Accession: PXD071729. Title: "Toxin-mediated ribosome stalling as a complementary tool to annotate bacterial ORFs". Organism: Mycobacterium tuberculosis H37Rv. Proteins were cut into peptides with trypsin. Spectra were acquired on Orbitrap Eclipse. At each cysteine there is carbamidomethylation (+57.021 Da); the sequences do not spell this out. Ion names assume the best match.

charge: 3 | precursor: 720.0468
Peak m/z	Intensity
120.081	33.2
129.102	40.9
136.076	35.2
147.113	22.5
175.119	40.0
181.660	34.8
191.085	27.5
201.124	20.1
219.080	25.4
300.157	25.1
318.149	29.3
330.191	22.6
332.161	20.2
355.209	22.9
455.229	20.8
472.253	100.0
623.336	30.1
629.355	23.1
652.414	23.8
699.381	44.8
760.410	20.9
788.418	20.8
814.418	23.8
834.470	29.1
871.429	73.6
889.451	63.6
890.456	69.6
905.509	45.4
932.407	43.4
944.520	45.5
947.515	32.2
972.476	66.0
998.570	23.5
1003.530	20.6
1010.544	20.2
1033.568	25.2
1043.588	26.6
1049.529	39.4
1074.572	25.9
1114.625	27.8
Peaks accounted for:
m/z 175.119: y1
m/z 472.253: y4
m/z 699.381: y6
m/z 814.418: y7
m/z 871.429: y8
m/z 972.476: y9
m/z 760.410: b7
m/z 889.451: b8
m/z 455.229: y4-NH3
m/z 332.161: PYA internal
m/z 136.076: immonium Y
m/z 890.456: b8 iso1
Assignment: IPYAIAMELALTGDNLPAER, probable, 90%
Elemental formula: C96H156N24O30S; Monoisotopic mass: 2157.1140 Da; Precursor error: +2.1 ppm; Explained intensity: 42%; Bonds covered: 8 of 19; Source protein: Enoyl-CoA hydratase EchA19 (echA1, P96404); Taxon: Mycobacterium tuberculosis; Observed mass: 2157.119 Da; Order taken from the database: I1-M7, L9-L11, N15-L16, P17-E19
Probably co-isolated: M(ox)AVEADLADLAVYEALLAHK (3+, m/z 720.37): y1 147.113, b2 219.080, b3 318.149, y3 355.209, y6 652.414, b9 932.407, y8 944.520, y9 1043.588, y10 1114.625